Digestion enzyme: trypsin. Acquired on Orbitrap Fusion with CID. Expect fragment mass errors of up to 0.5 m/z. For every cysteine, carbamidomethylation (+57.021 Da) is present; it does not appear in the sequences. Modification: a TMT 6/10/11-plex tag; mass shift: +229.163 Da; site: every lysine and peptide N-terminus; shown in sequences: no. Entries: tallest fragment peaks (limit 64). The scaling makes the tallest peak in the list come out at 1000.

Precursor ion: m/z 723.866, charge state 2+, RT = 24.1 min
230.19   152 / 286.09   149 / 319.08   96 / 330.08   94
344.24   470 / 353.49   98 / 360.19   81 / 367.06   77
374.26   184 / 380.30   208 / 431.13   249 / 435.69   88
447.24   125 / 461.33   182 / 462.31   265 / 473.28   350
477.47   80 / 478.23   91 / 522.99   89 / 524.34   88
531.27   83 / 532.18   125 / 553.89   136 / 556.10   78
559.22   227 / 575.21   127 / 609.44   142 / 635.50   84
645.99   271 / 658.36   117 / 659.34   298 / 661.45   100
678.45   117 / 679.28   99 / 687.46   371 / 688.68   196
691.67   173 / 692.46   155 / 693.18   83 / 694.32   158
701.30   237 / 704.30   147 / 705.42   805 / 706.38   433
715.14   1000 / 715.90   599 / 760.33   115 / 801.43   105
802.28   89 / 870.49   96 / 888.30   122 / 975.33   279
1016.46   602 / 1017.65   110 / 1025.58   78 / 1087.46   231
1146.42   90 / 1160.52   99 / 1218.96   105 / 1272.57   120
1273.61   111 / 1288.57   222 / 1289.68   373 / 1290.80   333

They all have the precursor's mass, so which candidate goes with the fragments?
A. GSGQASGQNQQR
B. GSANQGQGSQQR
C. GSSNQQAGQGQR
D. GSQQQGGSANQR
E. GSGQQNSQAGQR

E fits best. How many b and y ions match? 7 for A, 11 for B, 7 for C, 5 for D and 14 for E.

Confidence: 0.99
Matched peaks: precursor-H2O^2 at 715.14; y9 at 1016.46; b5 at 687.46; a5 at 659.34; y4 or b3 at 431.13; b9 at 1087.46; y5 or b4 at 559.22; b2 at 374.26; y2-NH3 at 286.09; y8 or b7 at 888.30; b11 at 1272.57; y7 at 760.33; b11+i at 1273.61; y9+i at 1017.65; b6 at 801.43; y11 at 1160.52; a4 at 531.27; y3 at 360.19